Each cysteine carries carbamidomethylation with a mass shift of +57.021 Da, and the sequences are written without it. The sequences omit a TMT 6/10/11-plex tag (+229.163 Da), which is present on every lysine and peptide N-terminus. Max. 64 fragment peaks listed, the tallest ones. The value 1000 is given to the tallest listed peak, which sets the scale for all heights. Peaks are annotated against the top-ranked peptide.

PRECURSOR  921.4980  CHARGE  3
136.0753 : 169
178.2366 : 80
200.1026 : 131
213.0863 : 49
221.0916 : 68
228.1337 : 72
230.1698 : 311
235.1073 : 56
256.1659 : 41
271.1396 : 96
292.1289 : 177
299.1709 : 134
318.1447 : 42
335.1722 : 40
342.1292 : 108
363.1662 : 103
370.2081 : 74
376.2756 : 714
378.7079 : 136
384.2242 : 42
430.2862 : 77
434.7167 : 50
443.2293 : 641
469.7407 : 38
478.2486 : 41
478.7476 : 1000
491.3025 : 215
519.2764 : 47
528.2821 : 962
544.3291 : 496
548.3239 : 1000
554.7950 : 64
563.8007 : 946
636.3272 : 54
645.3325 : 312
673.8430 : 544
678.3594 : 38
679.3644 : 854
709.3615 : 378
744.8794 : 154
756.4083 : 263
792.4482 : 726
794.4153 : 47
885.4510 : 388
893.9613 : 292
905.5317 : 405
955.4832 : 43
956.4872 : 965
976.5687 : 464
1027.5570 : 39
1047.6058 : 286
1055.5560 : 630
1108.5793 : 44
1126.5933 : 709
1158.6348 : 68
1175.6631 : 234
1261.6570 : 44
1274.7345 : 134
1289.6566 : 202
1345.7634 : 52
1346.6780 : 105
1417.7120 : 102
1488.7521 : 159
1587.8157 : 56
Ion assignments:
136.0753: immonium Y
200.1026: internal QA
213.0863: internal PD
221.0916: internal YG
228.1337: internal IN
230.1698: tag ion
235.1073: internal AY
256.1659: internal AAI
271.1396: internal QAA
292.1289: internal AYG
299.1709: internal AVQ
342.1292: internal PDE
363.1662: internal AYGA
370.2081: internal AAVQ
376.2756: y1
384.2242: internal QAAI
430.2862: b2
491.3025: y2
544.3291: b3
548.3239: y3
679.3644: y4
756.4083: b5
792.4482: y5
885.4510: b6
905.5317: y6
956.4872: b7
976.5687: y7
1027.5570: a8
1047.6058: y8
1055.5560: b8
1108.5793: b9-H2O
1126.5933: b9
1158.6348: y9-NH3
1175.6631: y9
1261.6570: a10
1274.7345: y10
1289.6566: b10
1345.7634: y11
1346.6780: b11
1417.7120: b12
1488.7521: b13
1587.8157: b14
Top hit: SINPDEAVAYGAAVQAAILMGDK
Match confidence: 99%
Not ruled out: n/a
Mods: only the fixed ones
Chemical formula: C116[13C]8H202N28[15N]2O38S
Calculated monoisotopic mass: 2761.4726 Da
Order not shown by the fragments: S1-I2, P4-D5

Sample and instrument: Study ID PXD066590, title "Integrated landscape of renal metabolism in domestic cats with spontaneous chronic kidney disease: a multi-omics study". Sample from Felis catus. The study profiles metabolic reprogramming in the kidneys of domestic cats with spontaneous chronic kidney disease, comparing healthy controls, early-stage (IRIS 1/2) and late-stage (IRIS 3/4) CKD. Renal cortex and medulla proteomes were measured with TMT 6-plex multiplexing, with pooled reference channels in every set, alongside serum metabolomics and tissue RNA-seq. Digestion was done with trypsin. The instrument used was Orbitrap Fusion Lumos.